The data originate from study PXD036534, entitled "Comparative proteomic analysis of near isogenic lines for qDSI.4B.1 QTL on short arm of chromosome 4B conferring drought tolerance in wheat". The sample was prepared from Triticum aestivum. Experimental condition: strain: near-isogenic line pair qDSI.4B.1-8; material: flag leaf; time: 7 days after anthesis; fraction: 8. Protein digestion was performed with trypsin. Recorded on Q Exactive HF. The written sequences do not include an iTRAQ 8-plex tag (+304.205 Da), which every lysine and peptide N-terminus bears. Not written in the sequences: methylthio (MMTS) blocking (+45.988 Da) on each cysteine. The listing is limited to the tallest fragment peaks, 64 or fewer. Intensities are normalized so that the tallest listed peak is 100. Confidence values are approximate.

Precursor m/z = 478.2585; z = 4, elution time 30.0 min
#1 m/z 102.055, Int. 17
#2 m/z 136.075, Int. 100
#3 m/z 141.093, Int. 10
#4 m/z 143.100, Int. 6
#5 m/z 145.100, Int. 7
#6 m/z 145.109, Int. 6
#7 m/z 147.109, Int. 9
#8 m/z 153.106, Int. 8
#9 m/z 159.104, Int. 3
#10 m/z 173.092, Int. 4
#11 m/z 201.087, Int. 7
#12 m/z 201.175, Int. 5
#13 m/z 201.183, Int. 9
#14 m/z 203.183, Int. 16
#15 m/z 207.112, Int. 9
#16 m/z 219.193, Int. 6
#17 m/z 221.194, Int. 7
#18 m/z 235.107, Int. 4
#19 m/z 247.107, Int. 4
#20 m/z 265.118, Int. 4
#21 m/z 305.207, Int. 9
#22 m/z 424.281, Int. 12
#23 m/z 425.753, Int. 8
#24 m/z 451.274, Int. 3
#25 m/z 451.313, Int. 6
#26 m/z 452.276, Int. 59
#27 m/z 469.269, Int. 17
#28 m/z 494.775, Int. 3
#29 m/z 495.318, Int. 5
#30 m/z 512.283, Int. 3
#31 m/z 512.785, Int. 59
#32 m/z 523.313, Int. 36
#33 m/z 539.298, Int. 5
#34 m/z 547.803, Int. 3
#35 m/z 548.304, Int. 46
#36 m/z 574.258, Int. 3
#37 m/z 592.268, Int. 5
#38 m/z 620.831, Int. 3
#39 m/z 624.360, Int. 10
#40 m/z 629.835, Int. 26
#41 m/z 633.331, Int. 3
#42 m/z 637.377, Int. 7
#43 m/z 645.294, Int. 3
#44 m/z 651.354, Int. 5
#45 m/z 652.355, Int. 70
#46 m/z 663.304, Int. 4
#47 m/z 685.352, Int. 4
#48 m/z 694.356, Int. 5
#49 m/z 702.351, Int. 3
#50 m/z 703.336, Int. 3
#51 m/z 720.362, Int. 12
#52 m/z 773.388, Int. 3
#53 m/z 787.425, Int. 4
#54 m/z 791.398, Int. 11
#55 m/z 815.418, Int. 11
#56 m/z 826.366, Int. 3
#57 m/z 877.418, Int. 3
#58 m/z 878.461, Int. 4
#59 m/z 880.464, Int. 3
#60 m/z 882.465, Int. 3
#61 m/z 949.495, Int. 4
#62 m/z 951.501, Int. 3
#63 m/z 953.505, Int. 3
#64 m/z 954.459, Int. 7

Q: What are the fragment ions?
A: 451.313 [y1 +K]; 637.377 [y3 +GE]; 425.753 [y5(2+) +GR]; 469.269 [y6(2+) +S]; 512.785 [y7(2+) +S]; 548.304 [y8(2+) +A]; 629.835 [y9(2+) +Y]; 694.356 [y10(2+) +E]; 452.276 [b1 +F]; 523.313 [b2 +A]; 652.355 [b3 +E]; 815.418 [b4 +Y]; 539.298 [y8-18(2+)]; 620.831 [y9-18(2+)]; 685.352 [y10-18(2+)]; 424.281 [a1]; 495.318 [a2]; 624.360 [a3]; 787.425 [a4]; 173.092 [int AE-28]; 201.087 [int AE]; 207.112 [int YA-28]; 235.107 [int YA]; 102.055 [imm. E]; 136.075 [imm. Y]

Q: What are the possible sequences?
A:
- FAEYASSGRGEK, secure, 99%